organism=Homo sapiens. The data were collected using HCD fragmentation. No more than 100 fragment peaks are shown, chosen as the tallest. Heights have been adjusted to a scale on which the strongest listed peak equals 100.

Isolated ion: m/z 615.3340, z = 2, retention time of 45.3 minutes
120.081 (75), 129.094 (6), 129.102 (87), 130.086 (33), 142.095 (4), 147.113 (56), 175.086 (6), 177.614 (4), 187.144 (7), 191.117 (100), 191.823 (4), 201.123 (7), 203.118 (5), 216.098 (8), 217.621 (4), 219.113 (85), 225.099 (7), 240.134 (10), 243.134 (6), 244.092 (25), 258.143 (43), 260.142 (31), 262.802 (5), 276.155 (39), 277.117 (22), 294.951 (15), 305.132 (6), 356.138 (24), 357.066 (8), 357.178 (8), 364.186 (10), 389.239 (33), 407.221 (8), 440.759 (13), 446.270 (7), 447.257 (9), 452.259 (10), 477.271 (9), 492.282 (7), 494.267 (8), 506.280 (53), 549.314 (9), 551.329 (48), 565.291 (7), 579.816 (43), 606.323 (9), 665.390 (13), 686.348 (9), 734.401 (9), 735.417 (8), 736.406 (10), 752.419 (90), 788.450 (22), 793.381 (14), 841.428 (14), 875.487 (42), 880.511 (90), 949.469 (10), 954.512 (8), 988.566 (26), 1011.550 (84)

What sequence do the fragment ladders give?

With a charge of 2+, the precursor at m/z 615.3340 amounts to 1228.653 Da as a neutral molecule.

y series, C-terminal end first, starting from the mass of water plus a proton (19.018):
y1 147.113: +128.095 = K
y2 276.155: +129.042 = E
y3 389.239: +113.084 = L/I
y5 665.390: +276.151 = possibly L/I + Y
y6 752.419: +87.029 = S
y7 880.511: +128.092 = K
y8 1011.550: +131.039 = M
How far from the last y ion to MH+? 218.11 = possibly A + F

b ladder as read from the N-terminus, with a proton (1.007) as the base:
b2 219.113: +218.106 = possibly A + F
b ion 841.428: +622.315 = a gap, left open
b ion 954.512: +113.084 = L/I
Gap from the last b ion to MH+ - H2O: 257.14 = possibly E + K, or R + T

Combined: (218.106 Da)MKS(276.151 Da)LEK. These steps give only the mass of each gap. L = Leu or Ile.

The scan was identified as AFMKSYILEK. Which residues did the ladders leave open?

218.106: AF, 218.106 by calculation
276.151: YI, 276.147 by calculation
Its calculated mass is 1228.653 Da, and the precursor gives 1228.653.

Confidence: 99%
Assigned peaks:
* 191.117 = a2
* 752.419 = y6
* 880.511 = y7
* 129.102 = y1-H2O
* 219.113 = b2
* 1011.550 = y8
* 120.081 = Imm-F
* 147.113 = y1
* 506.280 = y8++
* 258.143 = y2-H2O
* 579.816 = y9++
* 276.155 = y2
* 130.086 = y1-NH3
* 389.239 = y3
* 260.142 = int. MK
* 841.428 = b7
* 440.759 = y7++
* 665.390 = y5
* 364.186 = int. SYI
* 606.323 = precursor-H2O++
* 734.401 = y6-H2O
* 477.271 = int. SYIL
* 954.512 = b8
* 492.282 = int. KSYI
* 243.134 = int. LE